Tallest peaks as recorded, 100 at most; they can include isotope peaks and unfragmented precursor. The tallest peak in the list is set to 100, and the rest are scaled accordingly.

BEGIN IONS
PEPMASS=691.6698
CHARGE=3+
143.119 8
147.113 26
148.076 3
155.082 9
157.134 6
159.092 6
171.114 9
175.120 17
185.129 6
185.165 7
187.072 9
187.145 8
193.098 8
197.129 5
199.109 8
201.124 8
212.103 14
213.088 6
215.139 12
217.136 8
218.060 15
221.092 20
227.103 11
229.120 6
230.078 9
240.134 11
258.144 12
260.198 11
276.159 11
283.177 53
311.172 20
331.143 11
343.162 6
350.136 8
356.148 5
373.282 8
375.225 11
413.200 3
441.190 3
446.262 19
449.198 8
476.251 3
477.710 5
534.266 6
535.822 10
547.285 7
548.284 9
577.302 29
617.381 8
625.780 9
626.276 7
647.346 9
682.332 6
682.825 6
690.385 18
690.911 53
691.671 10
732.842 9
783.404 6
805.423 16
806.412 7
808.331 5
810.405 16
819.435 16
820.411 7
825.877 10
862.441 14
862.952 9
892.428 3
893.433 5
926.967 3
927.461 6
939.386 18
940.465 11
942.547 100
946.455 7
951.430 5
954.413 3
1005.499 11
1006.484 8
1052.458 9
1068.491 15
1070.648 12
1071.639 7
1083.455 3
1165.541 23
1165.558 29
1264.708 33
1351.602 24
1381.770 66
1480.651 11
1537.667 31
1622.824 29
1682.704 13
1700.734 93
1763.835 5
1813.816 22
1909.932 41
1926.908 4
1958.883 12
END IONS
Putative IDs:
1. YGETGWDH[+57.0215]REPSLDIIK [65%]
2. YGETGWDHREPSLD[+57.0215]IIK [10%]
3. YGETGWDHRE[+57.0215]PSLDIIK [10%]
The doubt is over which residue is modified.
Protein match: Biotin carboxylase (SMACR_09567, A0A8S8ZG96)
Fragment annotation (top candidate): 147.113: y(1), 159.092: W immonium, 187.145: y(3)++, 193.098: a(2), 221.092: b(2), 260.198: y(2), 350.136: b(3), 373.282: y(3), 535.822: y(9)++, 691.671: prec+++, 783.404: y(12)++, 862.441: y(14)++, 926.967: y(15)++, 927.461: y(15)++ isotope, 1264.708: y(10), 1622.824: y(13), 1682.704: b(14)-H2O, 1700.734: b(14), 1813.816: b(15), 1909.932: y(16), 1926.908: b(16)

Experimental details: The sample originates from Sordaria macrospora. The sample: material: mycelium; medium: Sordaria Westergaard's medium with 50 nM biotin and 40 mg/L arginine; time: 4 days growth; treatment: biotin boost 10 µM, 30 min; extract: biotin affinity purification (Strep-Tactin). Peptides were produced with trypsin as the protease. Run on Q Exactive HF. Processing: isotope clusters collapsed and converted to charge 1; other peaks left as measured.